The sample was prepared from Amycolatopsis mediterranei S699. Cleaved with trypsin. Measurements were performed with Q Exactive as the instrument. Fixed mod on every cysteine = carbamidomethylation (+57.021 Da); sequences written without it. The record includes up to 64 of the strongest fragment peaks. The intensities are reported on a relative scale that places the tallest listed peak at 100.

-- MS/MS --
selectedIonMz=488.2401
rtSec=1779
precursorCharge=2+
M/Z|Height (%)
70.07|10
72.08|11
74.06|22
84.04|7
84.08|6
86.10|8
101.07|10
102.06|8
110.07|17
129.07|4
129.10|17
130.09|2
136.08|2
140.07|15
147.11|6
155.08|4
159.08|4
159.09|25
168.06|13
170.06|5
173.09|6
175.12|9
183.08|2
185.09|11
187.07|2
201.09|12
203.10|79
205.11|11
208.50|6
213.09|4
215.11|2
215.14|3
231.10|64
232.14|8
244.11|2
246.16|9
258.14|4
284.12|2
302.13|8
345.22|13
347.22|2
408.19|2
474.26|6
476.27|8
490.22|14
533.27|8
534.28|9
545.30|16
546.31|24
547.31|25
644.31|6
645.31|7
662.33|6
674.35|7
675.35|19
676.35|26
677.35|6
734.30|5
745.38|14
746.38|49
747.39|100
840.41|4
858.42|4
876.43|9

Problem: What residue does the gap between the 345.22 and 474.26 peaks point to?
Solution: gap=129.04; residue=glutamate (E); residue mass=129.04

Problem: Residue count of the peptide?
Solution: It has 9 residues.

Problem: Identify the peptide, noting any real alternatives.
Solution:
1) TEAEAEIGR (very high)

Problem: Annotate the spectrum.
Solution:
mz,ion
74.06,a(1)
84.04,Imm-E-H2O
86.10,Imm-L/I
102.06,Imm-E
175.12,y(1)
203.10,a(2)
213.09,b(2)-H2O
215.11,y(2)-NH3
231.10,b(2)
232.14,y(2)
284.12,b(3)-H2O
302.13,b(3)
345.22,y(3)
474.26,y(4)
545.30,y(5)
674.35,y(6)
745.38,y(7)